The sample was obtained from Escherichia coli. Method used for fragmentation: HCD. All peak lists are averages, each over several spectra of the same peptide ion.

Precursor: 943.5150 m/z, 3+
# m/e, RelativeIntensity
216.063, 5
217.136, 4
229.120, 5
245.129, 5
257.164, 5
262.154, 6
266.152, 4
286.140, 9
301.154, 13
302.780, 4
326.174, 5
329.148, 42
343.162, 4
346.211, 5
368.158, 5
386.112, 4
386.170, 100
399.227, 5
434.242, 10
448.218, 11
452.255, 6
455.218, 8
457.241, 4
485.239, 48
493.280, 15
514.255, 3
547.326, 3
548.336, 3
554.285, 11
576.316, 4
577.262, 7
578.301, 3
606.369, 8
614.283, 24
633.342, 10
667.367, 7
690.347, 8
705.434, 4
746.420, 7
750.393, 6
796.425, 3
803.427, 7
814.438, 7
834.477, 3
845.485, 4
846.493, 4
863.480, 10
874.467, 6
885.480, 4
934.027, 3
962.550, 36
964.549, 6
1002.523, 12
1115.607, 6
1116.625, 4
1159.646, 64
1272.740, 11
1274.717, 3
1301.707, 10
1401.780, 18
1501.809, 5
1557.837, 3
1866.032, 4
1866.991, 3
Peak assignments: {"y2+": 262.154, "y4+": 448.218, "y5+": 577.262, "y6+": 690.347, "y7+": 803.427, "y8+": 874.467, "y16++": 885.480, "y17+": 1866.991, "b5+": 578.301, "b7+": 750.393, "b8+": 863.480, "b9+": 962.550, "y2-NH3+": 245.129}
Ranked matches:
#1 HQVNVTALVPPAVSLWLQ[+0.9840]ALIEGESR - 0.50
#2 HQVN[+0.9840]VTALVPPAVSLWLQALIEGESR - 0.40
Protein match: Enterobactin synthase component E (entE, P10378)
Species: Escherichia coli